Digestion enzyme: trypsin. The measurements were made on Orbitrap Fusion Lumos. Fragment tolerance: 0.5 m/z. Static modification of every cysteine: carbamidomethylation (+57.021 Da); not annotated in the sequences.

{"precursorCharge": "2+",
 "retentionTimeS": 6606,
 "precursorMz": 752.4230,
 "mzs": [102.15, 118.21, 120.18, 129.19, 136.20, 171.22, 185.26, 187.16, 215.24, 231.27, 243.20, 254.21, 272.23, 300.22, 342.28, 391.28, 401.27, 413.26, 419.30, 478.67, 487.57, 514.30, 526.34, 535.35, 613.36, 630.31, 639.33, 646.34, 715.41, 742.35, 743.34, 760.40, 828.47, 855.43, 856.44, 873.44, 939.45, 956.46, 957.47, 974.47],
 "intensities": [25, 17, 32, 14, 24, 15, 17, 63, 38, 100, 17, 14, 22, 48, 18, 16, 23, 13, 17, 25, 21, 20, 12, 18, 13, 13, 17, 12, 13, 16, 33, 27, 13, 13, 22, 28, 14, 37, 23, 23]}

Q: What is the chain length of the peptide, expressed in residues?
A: A total of 14 residues.

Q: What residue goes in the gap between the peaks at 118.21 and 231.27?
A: Gap of 113.06 observed, consistent with residue mass 113.08 for leucine or isoleucine (L/I).

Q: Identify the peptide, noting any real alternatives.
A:
* LTGFLNNITLGELV, probability 99%

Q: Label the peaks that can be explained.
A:
| m/z | ion |
|---|---|
| 118.21 | y1 |
| 231.27 | y2 |
| 215.24 | b2 |
| 272.23 | b3 |
| 419.30 | b4 |
| 646.34 | b6 |
| 760.40 | b7 |
| 873.44 | b8 |
| 974.47 | b9 |
| 342.28 | y3-18 |
| 613.36 | y6-18 |
| 254.21 | b3-18 |
| 401.27 | b4-18 |
| 514.30 | b5-18 |
| 742.35 | b7-18 |
| 856.44 | b8-17 |
| 187.16 | a2 |
| 391.28 | a4 |
| 743.34 | precursor-18^2 |
| 120.18 | immonium F |

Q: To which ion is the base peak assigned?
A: The ion observed at m/z 231.27 is y2. It represents the last 2 residues (LV), charge 1+.